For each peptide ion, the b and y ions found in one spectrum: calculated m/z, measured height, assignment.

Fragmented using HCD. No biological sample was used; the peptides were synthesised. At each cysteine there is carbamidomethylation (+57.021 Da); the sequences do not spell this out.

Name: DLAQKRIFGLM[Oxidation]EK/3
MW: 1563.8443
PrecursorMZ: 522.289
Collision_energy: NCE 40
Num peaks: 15
147.113 89 y1+
229.118 94 b2+
276.155 37 y2+
300.155 17 b3+
356.709 10 b6++
413.251 11 b7++
423.191 23 y3+
505.279 11 y8++
536.275 4 y4+
569.326 28 y9++
593.296 22 y5+
633.355 27 y10++
668.874 100 y11++
740.365 12 y6+
853.449 9 y7+

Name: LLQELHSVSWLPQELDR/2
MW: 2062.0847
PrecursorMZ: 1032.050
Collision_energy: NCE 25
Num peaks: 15
175.119 19 y1+
734.420 15 b6+
757.384 100 y6+
821.452 32 b7+
870.468 34 y7+
918.966 9 y15++
920.520 18 b8+
975.508 10 y16++
1056.547 14 y8+
1143.579 55 y9+
1193.631 13 b10+
1242.648 31 y10+
1306.715 34 b11+
1329.680 48 y11+
1466.739 47 y12+

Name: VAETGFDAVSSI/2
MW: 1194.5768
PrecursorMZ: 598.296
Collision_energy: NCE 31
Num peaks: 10
132.102 60 y1+
171.113 40 b2+
219.134 100 y2+
300.155 13 b3+
306.166 38 y3+
401.203 9 b4+
605.293 6 b6+
720.320 30 b7+
791.357 53 b8+
890.425 16 b9+

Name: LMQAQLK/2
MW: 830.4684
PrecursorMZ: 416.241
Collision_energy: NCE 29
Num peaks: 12
147.113 16 y1+
245.132 13 b2+
260.197 22 y2+
294.179 1 y5++
359.699 5 y6++
373.190 4 b3+
388.255 15 y3+
444.228 2 b4+
459.293 50 y4+
572.286 5 b5+
587.351 100 y5+
718.392 82 y6+

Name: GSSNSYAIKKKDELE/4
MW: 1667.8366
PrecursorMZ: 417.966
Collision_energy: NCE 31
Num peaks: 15
145.061 33 b2+
148.060 100 y1+
261.145 11 y2+
433.168 9 b5+
445.253 20 y7++
501.795 19 y8++
537.314 79 y9++
618.845 32 y10++
633.309 9 y5+
662.361 59 y11++
719.383 15 y12++
761.399 15 b14++
761.404 15 y6+
889.499 15 y7+
1073.620 6 y9+

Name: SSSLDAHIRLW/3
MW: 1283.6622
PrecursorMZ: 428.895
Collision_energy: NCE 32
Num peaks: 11
175.071 28 b2+
362.716 100 y5++
398.235 37 y6++
455.748 43 y7++
474.282 59 y3+
512.290 37 y8++
555.806 38 y9++
587.366 76 y4+
724.425 82 y5+
795.462 54 y6+
910.489 77 y7+